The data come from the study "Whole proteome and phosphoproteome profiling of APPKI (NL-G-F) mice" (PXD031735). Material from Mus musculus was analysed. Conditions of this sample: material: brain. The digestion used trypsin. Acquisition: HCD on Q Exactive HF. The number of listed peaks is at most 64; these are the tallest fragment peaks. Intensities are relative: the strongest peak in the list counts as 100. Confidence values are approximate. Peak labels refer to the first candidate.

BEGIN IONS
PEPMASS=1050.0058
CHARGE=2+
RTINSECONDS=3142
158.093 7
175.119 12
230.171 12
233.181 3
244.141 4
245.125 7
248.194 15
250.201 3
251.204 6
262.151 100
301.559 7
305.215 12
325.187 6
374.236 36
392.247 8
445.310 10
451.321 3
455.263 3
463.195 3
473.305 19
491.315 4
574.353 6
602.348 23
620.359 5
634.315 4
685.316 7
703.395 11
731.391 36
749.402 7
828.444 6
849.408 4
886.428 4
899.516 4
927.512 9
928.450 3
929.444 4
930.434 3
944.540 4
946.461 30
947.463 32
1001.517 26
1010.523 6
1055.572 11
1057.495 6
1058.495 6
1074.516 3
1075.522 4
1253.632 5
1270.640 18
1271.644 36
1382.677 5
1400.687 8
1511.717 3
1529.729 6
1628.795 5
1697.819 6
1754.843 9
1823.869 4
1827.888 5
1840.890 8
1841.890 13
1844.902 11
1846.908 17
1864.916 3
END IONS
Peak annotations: 262.15 y2+, 731.39 b4-H3PO4+, 947.46 y10+ 13C, 946.46 y10+, 602.35 b3-H3PO4+, 473.31 b2-H3PO4+, 1270.64 y13+, 305.22 cleaved tag, 175.12 y1+, 1055.57 b7-H3PO4+, 927.51 b6-H3PO4+, 158.09 y1-NH3+, 245.13 y2-NH3+, 325.19 internal PVQ, 1058.50 y11-NH3+ 13C, 828.44 b5-H3PO4+, 1057.50 y11-NH3+, 634.32 y6+, 1075.52 y11+ 13C, 244.14 y2-H2O+, 849.41 y9+, 928.45 y10-H2O+, 1074.52 y11+
Candidate: (tmtpro)-S(ph)VEEPVQPGGTGLSDSR 0.99
Modifications: a TMTpro tag on the N-terminus and phosphorylation on S1; Calculated mass: 2097.9904 Da; Mass error: +3.1 ppm; Explained intensity: 51%; Observed mass: 2097.997 Da; Order taken from the database: S1-E4, P5-V6, G9-T11, G12-D15